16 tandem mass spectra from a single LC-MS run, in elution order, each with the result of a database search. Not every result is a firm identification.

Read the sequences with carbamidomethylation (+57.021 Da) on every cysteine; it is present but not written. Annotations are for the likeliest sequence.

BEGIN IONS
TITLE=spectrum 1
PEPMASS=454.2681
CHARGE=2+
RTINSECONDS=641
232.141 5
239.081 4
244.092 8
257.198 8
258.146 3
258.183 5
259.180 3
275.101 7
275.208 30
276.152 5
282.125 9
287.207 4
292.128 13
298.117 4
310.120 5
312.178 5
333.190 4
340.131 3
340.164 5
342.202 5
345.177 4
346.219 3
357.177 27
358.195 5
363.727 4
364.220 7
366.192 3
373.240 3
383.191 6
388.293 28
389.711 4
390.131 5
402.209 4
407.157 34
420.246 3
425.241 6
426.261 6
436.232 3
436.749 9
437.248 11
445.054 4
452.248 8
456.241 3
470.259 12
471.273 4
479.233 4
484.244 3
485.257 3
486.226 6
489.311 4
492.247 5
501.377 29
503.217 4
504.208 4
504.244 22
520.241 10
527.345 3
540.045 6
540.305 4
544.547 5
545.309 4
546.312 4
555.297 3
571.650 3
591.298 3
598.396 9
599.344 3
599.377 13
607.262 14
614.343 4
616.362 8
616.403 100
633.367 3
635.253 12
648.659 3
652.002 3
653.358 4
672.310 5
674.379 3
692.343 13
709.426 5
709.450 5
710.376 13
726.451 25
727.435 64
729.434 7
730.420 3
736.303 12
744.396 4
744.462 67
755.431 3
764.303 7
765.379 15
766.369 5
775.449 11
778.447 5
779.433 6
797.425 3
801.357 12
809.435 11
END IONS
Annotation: 275.208 = y2 +KK, 388.293 = y3 +I, 501.377 = y4 +L, 616.403 = y5 +D, 744.462 = y6 +Q, 292.128 = b2 +YQ, 407.157 = b3 +D, 520.241 = b4 +L, 257.198 = y2-H2O, 258.183 = y2-NH3, 598.396 = y5-H2O, 599.377 = y5-NH3, 726.451 = y6-H2O, 727.435 = y6-NH3, 363.727 = y6-H2O²⁺, 364.220 = y6-NH3²⁺, 275.101 = b2-NH3, 390.131 = b3-NH3, 503.217 = b4-NH3, 744.396 = b6-NH3, 492.247 = a4, 244.092 = int(QD), 342.202 = int(DLI), 357.177 = int(QDL), 470.259 = int(QDLI)
Candidate: YQDLIKK, 0.85; or other, 0.15

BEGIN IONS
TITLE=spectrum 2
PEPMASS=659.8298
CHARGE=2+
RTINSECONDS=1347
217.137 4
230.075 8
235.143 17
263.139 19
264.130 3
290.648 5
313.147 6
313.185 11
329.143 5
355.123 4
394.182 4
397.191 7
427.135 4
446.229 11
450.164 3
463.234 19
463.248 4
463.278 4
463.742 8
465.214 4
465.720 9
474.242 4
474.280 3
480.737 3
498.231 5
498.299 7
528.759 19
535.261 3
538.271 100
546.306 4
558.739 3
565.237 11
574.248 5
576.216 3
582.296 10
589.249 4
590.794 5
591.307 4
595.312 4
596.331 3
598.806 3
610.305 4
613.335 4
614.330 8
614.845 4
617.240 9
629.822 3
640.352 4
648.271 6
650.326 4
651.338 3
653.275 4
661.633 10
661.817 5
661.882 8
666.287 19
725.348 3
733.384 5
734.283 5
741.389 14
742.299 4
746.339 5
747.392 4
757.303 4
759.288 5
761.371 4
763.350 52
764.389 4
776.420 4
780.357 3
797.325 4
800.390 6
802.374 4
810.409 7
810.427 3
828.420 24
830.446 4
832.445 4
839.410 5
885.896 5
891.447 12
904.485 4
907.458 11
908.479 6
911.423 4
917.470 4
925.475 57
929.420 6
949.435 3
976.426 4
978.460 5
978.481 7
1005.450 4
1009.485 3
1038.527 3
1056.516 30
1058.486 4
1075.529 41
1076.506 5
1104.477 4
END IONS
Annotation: 498.299 = y4, 613.335 = y5 +D, 741.389 = y6 +Q, 828.420 = y7 +S, 925.475 = y8 +P, 463.234 = y8²⁺, 1056.516 = y9 +M, 528.759 = y9²⁺, 263.139 = b2 +YV, 394.182 = b3 +M, 595.312 = y5-H2O, 810.409 = y7-H2O, 907.458 = y8-H2O, 235.143 = a2, 565.237 = int(PSQDH), 666.287 = int(PSQDHT)
Candidate: YVMPSQDHTIK, 0.95
Probable second peptide in the scan: MIPSKPMCVEK, 2+, precursor 660.33. Ions: 763.350 = y6, 891.447 = y7, 978.481 = y8, 1075.529 = y9

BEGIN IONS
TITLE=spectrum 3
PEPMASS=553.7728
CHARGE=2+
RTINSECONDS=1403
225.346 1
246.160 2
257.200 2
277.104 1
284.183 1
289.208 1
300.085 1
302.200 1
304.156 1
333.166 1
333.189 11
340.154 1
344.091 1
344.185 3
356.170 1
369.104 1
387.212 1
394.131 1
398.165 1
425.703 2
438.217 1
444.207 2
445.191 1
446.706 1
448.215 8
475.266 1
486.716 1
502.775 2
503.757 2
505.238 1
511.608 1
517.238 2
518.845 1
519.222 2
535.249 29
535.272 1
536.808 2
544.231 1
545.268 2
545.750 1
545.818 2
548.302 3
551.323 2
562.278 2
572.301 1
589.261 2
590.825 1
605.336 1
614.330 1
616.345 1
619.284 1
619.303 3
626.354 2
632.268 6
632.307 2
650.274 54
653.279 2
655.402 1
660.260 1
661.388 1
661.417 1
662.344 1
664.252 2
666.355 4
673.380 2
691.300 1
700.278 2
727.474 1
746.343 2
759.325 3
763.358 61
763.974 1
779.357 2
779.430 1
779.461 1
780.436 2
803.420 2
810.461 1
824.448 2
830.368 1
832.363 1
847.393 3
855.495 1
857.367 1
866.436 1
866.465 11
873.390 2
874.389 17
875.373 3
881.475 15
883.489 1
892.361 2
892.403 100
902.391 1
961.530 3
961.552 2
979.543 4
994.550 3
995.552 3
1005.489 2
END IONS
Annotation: 333.189 = y3 +TGR, 448.215 = y4 +D, 650.274 = y6 +SD, 763.358 = y7 +I, 892.403 = y8 +E, 446.706 = y8²⁺, 1005.489 = y9 +L, 344.185 = b3 +TLE, 632.268 = y6-H2O, 746.343 = y7-NH3, 874.389 = y8-H2O, 875.373 = y8-NH3, 445.191 = int(EISD)
Candidate: TLEISDDTGR, 0.65; or TLEIDSDTGR, 0.25
Probable second peptide in the scan: ILGYIESGKK, 2+, precursor 554.33. Ions: 548.302 = y5, 661.388 = y6, 824.448 = y7, 881.475 = y8

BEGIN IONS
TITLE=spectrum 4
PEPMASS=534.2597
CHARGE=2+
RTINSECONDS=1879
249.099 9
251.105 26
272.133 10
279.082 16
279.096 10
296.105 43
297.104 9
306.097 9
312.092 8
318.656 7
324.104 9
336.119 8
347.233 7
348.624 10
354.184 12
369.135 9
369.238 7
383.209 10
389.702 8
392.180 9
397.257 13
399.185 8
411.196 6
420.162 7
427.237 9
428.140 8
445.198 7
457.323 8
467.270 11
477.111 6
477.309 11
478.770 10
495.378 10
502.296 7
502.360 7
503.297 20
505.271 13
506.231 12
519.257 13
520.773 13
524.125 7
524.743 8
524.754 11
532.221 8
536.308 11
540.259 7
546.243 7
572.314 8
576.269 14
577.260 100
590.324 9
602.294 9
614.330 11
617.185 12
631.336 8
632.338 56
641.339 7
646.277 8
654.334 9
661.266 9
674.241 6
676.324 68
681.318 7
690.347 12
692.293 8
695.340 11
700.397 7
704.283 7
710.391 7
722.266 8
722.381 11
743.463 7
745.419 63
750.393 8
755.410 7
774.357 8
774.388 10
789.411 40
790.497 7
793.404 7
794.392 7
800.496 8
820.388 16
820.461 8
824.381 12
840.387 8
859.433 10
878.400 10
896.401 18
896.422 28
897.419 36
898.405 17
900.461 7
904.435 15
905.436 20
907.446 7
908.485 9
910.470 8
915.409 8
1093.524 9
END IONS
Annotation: 577.260 = y5, 676.324 = y6 +V, 789.411 = y7 +L, 904.435 = y8 +D, 279.096 = b2 +YD, 392.180 = b3 +L, 272.133 = y2-H2O, 251.105 = a2
Candidate: YDLVGETDR, 0.45; or other, 0.55

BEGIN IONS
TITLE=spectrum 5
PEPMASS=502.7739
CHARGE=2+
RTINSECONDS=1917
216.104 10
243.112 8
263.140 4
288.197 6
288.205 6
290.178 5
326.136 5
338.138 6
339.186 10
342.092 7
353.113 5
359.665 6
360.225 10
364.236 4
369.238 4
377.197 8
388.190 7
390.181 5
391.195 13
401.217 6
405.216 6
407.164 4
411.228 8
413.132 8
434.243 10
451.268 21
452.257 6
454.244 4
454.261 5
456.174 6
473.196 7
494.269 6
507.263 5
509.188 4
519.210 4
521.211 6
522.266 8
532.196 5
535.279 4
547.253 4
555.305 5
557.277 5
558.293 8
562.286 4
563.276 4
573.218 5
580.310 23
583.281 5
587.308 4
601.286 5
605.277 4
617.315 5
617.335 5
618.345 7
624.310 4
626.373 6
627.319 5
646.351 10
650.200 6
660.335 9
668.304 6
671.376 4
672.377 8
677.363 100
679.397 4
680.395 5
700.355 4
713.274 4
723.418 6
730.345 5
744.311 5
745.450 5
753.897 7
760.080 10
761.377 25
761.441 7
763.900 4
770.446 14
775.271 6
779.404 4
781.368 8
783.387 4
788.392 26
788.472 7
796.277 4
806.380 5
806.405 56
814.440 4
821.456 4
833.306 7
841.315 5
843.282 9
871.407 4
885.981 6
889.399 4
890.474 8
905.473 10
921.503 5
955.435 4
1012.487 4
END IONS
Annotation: 288.205 = y2 +LR, 451.268 = y3 +Y, 580.310 = y4 +E, 677.363 = y5 +P, 339.186 = y5²⁺, 806.405 = y6 +E, 905.473 = y7 +V, 434.243 = y3-NH3, 660.335 = y5-NH3, 788.392 = y6-H2O, 519.210 = int(EPEY)
Candidate: VVEPEYLR, 0.98

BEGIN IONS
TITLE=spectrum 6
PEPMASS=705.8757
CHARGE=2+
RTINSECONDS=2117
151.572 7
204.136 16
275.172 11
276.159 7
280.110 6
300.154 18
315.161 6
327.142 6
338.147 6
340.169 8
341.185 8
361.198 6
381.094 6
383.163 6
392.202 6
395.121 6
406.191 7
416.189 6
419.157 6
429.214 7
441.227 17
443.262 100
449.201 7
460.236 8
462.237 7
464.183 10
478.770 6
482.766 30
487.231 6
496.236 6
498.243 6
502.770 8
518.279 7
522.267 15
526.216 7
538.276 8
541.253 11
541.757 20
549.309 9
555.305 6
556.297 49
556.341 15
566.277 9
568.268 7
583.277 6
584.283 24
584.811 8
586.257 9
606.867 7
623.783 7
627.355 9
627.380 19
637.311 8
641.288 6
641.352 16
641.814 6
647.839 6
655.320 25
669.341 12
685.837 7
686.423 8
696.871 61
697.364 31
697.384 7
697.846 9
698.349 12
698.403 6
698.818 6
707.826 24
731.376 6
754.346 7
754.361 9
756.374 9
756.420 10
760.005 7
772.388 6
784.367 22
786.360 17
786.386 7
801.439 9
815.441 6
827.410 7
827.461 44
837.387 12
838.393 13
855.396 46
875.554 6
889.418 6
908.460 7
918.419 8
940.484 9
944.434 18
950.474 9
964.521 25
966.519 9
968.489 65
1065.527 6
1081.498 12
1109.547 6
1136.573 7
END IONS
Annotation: none
Candidate: none found

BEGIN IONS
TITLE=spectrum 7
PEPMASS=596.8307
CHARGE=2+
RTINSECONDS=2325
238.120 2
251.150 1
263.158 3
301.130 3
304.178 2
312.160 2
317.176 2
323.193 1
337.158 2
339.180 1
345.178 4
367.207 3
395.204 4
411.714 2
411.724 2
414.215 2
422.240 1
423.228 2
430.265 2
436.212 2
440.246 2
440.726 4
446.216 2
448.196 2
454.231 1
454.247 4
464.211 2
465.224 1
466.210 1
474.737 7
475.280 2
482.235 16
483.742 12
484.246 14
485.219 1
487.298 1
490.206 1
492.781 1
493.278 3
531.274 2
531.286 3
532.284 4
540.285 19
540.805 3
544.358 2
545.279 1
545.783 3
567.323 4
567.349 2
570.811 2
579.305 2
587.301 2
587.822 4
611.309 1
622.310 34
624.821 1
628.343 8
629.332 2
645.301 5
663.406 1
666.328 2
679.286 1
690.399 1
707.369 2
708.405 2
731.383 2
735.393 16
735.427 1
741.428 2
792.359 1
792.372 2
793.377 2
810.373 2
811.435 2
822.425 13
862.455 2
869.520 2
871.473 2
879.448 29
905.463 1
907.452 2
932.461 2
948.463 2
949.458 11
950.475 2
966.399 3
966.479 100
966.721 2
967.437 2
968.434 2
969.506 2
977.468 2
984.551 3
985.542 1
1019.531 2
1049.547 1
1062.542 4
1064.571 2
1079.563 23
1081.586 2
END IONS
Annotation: 622.310 = y4, 735.393 = y5 +L, 822.425 = y6 +S, 411.714 = y6²⁺, 879.448 = y7 +G, 966.479 = y8 +S, 483.742 = y8²⁺, 1079.563 = y9 +L, 540.285 = y9²⁺, 708.405 = b7, 871.473 = b8 +Y, 304.178 = y2-H2O, 948.463 = y8-H2O, 949.458 = y8-NH3, 474.737 = y8-H2O²⁺, 1062.542 = y9-NH3, 440.246 = b5-H2O, 690.399 = b7-H2O, 587.822 = p-H2O²⁺, 251.150 = int(LH), 301.130 = int(HY), 345.178 = int(LSGS), 395.204 = int(GSLH), 414.215 = int(LHY), 448.196 = int(HYF), 484.246 = y8²⁺ M+1
Candidate: ILSGSLHYFR, 0.99

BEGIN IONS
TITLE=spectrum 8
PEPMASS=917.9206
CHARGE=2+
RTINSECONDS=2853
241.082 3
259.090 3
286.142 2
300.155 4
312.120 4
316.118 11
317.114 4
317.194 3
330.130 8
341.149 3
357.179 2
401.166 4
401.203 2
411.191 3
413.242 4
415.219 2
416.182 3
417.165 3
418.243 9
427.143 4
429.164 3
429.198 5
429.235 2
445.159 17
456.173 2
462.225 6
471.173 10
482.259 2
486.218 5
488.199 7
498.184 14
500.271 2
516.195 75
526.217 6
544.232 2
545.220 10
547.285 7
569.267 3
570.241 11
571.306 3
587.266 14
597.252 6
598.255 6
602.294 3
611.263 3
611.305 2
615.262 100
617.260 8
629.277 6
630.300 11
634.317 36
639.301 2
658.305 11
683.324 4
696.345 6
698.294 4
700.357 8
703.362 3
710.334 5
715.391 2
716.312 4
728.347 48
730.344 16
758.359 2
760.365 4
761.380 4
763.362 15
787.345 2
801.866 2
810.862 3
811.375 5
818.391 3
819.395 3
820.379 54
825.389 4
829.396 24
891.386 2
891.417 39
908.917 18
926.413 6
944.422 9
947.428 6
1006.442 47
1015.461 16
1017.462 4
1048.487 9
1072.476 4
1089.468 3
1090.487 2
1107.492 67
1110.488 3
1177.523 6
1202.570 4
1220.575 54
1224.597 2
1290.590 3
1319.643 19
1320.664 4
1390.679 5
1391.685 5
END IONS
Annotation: 462.225 = y4, 703.362 = y6 +QL, 818.391 = y7 +D, 947.428 = y8 +E, 1048.487 = y9 +T, 1177.523 = y10 +E, 1290.590 = y11 +I, 810.862 = y14²⁺ +SDQ, 417.165 = b4, 545.220 = b5 +Q, 658.305 = b6 +I, 787.345 = b7 +E, 758.359 = y13-H2O²⁺, 801.866 = y14-H2O²⁺, 908.917 = p-H2O²⁺, 819.395 = y7 M+1
Candidate: DVSDQIETEDQLDEAK, 0.45; or other, 0.55

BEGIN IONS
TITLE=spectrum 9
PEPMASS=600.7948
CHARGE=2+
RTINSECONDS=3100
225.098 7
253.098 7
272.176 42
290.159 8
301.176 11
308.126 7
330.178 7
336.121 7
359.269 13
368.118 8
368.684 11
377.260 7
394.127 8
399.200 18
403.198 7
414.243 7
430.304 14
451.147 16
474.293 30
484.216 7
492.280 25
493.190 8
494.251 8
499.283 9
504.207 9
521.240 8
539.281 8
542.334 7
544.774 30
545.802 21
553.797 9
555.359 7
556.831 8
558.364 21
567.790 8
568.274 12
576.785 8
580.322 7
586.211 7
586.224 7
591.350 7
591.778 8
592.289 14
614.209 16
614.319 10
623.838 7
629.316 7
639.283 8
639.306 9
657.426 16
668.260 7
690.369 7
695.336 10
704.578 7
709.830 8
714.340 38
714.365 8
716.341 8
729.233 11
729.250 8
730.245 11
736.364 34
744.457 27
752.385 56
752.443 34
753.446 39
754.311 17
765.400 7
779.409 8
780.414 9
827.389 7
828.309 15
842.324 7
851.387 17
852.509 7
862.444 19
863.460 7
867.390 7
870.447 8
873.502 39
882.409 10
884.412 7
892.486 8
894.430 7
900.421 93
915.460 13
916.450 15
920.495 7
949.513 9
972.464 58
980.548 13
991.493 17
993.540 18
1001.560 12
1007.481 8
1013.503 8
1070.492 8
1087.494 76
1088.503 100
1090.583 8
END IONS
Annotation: none
Candidate: unassigned

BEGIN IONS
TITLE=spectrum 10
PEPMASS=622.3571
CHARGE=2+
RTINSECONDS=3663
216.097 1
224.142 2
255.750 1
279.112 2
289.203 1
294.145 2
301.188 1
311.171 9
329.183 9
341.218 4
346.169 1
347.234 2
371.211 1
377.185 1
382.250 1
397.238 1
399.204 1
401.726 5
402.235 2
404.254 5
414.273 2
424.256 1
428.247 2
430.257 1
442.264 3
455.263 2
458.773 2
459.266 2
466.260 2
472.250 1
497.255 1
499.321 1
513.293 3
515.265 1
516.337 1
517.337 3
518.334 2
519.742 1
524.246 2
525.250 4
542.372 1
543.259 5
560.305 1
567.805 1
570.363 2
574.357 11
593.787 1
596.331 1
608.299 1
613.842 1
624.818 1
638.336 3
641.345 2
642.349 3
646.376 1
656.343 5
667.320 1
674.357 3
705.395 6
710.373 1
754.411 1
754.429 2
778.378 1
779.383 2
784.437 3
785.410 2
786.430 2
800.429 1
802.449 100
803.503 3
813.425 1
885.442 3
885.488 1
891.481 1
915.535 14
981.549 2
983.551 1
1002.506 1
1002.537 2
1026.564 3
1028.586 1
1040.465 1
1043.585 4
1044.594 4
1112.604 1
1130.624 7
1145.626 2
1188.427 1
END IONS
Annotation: 347.234 = y3 +SLK, 404.254 = y4 +G, 517.337 = y5 +L, 574.357 = y6 +G, 705.395 = y7 +M, 802.449 = y8 +P, 401.726 = y8²⁺, 915.535 = y9 +L, 1043.585 = y10 +Q, 1130.624 = y11 +S, 329.183 = b3 +LSQ, 442.264 = b4 +L, 499.321 = y5-H2O, 784.437 = y8-H2O, 785.410 = y8-NH3, 1026.564 = y10-NH3, 513.293 = y10-H2O²⁺, 1112.604 = y11-H2O, 311.171 = b3-H2O, 424.256 = b4-H2O, 301.188 = a3, 414.273 = a4, 613.842 = p-NH3²⁺, 216.097 = int(SQ), 399.204 = int(LPMG), 543.259 = int(PMGLGS), 1044.594 = y10 M+1
Candidate: LSQLPMGLGSLK, 0.50; or ISQLPMGLGSLK, 0.50
Probable second peptide in the scan: VYNLLWNPPK, 2+, precursor 622.35. Ions: 341.218 = y3, 377.185 = b3, 455.263 = y4, 641.345 = y5, 754.429 = y6, 981.549 = y8

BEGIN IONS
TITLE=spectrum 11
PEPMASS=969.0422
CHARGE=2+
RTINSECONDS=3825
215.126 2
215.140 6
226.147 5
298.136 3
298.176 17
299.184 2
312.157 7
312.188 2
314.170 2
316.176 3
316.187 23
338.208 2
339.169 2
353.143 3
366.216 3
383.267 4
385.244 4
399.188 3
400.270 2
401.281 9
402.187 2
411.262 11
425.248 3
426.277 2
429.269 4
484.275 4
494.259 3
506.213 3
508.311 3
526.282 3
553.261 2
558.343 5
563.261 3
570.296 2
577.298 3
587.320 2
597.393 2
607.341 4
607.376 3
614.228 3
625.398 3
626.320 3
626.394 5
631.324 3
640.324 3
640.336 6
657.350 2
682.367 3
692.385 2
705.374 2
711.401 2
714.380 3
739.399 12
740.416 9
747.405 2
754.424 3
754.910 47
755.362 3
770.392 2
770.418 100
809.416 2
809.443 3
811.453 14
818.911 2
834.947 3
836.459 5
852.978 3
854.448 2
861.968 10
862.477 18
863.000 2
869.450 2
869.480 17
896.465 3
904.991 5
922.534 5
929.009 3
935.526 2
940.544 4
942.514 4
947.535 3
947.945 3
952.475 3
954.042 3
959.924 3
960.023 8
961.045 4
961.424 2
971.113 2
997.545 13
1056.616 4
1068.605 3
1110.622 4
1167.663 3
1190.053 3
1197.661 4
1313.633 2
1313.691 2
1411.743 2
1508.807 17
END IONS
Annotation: none
Candidate: unidentified

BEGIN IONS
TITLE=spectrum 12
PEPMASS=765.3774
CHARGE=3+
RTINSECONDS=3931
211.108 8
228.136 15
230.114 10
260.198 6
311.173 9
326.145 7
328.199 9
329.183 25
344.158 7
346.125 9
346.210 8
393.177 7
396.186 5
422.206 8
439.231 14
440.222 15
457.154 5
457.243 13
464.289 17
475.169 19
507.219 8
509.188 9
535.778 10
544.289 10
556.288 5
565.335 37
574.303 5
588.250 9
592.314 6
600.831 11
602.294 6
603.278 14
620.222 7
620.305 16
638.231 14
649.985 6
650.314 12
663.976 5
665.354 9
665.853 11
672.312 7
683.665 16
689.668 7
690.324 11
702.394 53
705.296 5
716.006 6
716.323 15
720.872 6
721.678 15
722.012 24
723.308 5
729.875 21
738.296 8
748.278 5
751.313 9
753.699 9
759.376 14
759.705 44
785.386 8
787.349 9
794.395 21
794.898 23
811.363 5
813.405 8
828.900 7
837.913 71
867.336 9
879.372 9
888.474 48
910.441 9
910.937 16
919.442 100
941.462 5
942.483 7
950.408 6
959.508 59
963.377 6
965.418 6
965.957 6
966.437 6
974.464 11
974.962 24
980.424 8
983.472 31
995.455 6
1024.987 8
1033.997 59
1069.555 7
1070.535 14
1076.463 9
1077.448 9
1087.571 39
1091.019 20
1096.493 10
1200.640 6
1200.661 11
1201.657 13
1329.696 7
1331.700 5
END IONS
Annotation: 260.198 = y2 +LK, 464.289 = y4 +GF, 837.913 = y14²⁺, 919.442 = y15²⁺ +Y, 983.472 = y16²⁺ +Q, 1033.997 = y17²⁺ +T, 689.668 = y17³⁺, 1091.019 = y18²⁺ +N, 228.136 = b2 +LN, 329.183 = b3 +T, 457.243 = b4 +Q, 620.305 = b5 +Y, 828.900 = y14-H2O²⁺, 910.441 = y15-H2O²⁺, 910.937 = y15-NH3²⁺, 974.464 = y16-H2O²⁺, 974.962 = y16-NH3²⁺, 1024.987 = y17-H2O²⁺, 211.108 = b2-NH3, 311.173 = b3-H2O, 439.231 = b4-H2O, 602.294 = b5-H2O, 603.278 = b5-NH3, 592.314 = a5, 759.376 = p-H2O³⁺, 759.705 = p-NH3³⁺, 326.145 = int(NTQ-H2O), 344.158 = int(NTQ), 393.177 = int(TQY), 507.219 = int(NTQY)
Candidate: LNTQYTEEEIQAWHSGFLK, 0.90

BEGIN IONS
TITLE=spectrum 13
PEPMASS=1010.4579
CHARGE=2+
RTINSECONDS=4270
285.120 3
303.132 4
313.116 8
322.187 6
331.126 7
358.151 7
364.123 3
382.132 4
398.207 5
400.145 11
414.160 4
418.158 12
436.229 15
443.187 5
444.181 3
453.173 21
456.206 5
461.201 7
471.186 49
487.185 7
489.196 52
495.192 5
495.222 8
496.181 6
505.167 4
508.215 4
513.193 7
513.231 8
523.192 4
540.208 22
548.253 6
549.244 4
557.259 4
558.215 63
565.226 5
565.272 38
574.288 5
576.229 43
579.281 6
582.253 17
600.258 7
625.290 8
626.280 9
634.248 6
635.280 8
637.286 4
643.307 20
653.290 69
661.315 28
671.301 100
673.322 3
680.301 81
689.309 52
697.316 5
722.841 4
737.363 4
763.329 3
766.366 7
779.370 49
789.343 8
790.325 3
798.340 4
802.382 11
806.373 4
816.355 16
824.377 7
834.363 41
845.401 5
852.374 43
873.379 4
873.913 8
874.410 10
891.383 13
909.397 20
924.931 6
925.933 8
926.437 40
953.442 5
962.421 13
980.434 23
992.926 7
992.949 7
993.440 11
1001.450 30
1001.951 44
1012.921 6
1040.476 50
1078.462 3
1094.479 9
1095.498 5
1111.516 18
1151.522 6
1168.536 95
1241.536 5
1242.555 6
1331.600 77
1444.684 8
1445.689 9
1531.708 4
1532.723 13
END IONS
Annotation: none
Candidate: unidentified

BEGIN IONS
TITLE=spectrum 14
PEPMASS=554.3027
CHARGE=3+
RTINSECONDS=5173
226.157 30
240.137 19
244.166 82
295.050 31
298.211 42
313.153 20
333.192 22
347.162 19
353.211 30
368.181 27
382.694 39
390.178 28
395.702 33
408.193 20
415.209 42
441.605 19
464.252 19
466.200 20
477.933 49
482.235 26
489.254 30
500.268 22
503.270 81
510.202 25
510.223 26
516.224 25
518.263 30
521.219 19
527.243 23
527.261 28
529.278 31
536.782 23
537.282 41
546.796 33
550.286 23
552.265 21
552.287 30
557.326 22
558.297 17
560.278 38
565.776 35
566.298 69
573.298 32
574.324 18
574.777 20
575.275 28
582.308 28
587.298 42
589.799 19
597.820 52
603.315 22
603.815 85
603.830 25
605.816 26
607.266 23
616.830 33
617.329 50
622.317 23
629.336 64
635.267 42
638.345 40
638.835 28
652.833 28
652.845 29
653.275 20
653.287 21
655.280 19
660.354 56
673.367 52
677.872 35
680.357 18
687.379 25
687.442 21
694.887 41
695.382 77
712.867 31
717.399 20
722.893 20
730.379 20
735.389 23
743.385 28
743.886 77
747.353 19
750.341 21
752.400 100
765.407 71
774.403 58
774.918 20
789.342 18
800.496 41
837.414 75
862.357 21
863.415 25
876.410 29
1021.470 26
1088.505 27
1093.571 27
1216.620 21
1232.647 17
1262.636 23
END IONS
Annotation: none
Candidate: no peptide assigned

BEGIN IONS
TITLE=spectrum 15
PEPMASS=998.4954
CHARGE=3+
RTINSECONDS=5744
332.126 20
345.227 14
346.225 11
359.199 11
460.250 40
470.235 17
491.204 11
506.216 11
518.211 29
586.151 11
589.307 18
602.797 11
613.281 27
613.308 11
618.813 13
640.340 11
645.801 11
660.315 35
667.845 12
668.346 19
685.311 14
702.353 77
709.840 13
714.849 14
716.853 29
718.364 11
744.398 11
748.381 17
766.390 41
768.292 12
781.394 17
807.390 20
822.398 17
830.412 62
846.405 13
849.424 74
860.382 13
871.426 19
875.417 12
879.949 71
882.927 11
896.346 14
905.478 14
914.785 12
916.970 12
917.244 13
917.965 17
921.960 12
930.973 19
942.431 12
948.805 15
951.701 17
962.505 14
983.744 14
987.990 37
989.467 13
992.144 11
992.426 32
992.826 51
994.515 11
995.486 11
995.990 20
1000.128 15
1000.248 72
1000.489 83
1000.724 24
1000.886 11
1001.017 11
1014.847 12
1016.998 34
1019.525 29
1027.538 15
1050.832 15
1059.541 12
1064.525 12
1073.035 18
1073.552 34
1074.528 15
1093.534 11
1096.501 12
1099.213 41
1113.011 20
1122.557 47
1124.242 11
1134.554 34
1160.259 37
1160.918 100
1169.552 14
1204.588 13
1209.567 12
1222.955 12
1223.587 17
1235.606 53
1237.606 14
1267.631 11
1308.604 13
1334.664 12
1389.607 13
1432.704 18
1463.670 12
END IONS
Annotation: none
Candidate: unidentified

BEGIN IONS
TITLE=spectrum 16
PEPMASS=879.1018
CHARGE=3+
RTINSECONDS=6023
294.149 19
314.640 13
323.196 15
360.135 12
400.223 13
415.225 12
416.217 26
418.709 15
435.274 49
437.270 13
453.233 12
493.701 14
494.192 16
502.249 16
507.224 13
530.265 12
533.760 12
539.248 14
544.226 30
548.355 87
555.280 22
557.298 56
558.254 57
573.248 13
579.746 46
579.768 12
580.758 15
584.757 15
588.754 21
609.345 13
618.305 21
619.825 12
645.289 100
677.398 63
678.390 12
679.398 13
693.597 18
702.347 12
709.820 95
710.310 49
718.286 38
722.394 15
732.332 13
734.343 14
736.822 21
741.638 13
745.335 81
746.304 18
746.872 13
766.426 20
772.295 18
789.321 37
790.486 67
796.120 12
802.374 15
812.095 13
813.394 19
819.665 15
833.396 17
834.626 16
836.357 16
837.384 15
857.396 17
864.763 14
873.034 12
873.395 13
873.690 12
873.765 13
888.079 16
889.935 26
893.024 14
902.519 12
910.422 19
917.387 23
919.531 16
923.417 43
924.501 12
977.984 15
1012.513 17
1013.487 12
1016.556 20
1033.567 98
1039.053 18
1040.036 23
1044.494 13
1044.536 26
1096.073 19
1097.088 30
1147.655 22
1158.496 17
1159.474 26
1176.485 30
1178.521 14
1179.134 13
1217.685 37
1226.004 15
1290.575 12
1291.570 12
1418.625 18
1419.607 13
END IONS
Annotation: none
Candidate: not identified

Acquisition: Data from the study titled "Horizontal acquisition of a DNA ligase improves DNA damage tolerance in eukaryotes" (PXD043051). This sample is of Adineta vaga origin. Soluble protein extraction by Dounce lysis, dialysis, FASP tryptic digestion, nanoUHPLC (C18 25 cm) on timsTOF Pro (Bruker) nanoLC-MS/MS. Experimental condition: material: whole animal soluble protein extract. The proteins underwent trypsin digestion. Spectra from timsTOF Pro.